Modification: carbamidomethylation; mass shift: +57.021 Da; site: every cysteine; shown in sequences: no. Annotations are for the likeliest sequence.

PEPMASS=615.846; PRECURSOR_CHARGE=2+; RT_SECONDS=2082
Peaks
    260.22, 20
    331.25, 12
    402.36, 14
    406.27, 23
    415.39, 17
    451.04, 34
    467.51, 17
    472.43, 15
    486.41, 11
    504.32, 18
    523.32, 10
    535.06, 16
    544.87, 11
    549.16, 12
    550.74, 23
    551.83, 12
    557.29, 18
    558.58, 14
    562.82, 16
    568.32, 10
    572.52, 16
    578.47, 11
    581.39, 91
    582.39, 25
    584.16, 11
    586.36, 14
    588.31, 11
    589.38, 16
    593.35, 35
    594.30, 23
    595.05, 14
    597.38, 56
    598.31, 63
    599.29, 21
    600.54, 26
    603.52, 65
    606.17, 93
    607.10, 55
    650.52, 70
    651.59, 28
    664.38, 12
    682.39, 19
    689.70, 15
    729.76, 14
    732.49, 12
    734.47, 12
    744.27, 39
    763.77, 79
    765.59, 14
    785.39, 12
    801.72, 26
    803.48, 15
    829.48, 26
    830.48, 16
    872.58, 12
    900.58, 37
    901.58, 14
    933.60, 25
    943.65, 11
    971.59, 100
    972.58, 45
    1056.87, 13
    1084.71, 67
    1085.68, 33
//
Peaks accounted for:
ion	m/z
y2	260.22
y3	331.25
y4	402.36
y6	650.52
y7	765.59
y9	933.60
y9²⁺	467.51
b5	581.39
b6	682.39
b7	829.48
b8	900.58
b8²⁺	451.04
b9	971.59
b10	1084.71
b6-H2O	664.38
a8	872.58
b5 isotope	582.39
y6 isotope	651.59
b7 isotope	830.48
b8 isotope	901.58
b9 isotope	972.58
b10 isotope	1085.68
ID: [Formyl]-RIPADTFAALK
How sure: 65%
Precursor neutral mass: 1229.677 Da

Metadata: Species: Homo sapiens. Experimental condition: material: cells; genotype: Flag-p62 K264Q (acetylation-mimic) expression; treatment: pull-down bait Flag-p62-K264Q; extract: Flag-M2 affinity purification. Protease for the digest: trypsin. The fragmentation method was CID, and the measurements were made on LTQ Orbitrap Elite. Expect fragment mass errors of up to 0.5 m/z.